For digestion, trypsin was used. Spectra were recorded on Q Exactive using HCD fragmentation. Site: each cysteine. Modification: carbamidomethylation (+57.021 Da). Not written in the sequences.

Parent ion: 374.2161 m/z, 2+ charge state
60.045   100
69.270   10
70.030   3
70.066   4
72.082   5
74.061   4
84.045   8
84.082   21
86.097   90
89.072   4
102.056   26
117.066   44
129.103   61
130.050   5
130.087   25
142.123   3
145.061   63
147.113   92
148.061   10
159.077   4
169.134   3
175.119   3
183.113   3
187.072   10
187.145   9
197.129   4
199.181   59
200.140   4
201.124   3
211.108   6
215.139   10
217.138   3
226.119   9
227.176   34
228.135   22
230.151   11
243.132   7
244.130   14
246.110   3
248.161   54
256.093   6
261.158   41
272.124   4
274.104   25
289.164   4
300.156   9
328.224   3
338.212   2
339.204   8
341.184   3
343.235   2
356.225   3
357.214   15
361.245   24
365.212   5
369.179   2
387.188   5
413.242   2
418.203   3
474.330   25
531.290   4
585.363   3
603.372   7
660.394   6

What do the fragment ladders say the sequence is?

The neutral mass calculated from the precursor m/z 374.2161 and charge 2+ is 746.418 Da.

y ions in order from the C-terminus, measured from water plus a proton (19.018):
y1 147.113: +128.095 = K
y2 248.161: +101.048 = T
y3 361.245: +113.084 = L/I
y4 474.330: +113.085 = L/I
y5 603.372: +129.042 = E
y6 660.394: +57.022 = G
Last y -> MH+ (whole peptide): 87.03 = S

b series, read from the N-terminus, beginning at a proton (1.007):
b2 145.061: +144.054 = tentatively G + S, order unknown
b3 274.104: +129.043 = E
b4 387.188: +113.084 = L/I
The whole peptide (MH+ - H2O) lies 342.23 above the last b ion, matching a stretch that the mass alone does not identify

The sequence assigned to this spectrum is SGELLTK, and its computed mass is 746.417 Da. Caveat: nothing in these steps tells L from I.

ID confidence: almost certain
Fragment matches: a1 at 60.045 | T immonium at 74.061 | E-H2O immonium at 84.045 | K-NH3 immonium at 84.082 | L/I immonium at 86.097 | E immonium at 102.056 | a2 at 117.066 | y1-H2O at 129.103 | y1-NH3 at 130.087 | b2 at 145.061 | y1 at 147.113 | int. GE-CO at 159.077 | int. GE at 187.072 | int. LT-CO at 187.145 | int. LT-H2O at 197.129 | int. LL-CO at 199.181 | int. LT at 215.139 | int. LL at 227.176 | y2-H2O at 230.151 | int. EL at 243.132 | a3 at 246.110 | y2 at 248.161 | b3-H2O at 256.093 | b3 at 274.104 | int. GEL at 300.156 | int. LLT at 328.224 | y3-H2O at 343.235 | y3 at 361.245 | precursor-H2O²⁺ at 365.212 | b4-H2O at 369.179 | b4 at 387.188 | int. GELL at 413.242 | y4 at 474.330 | y5-H2O at 585.363 | y5 at 603.372 | y6 at 660.394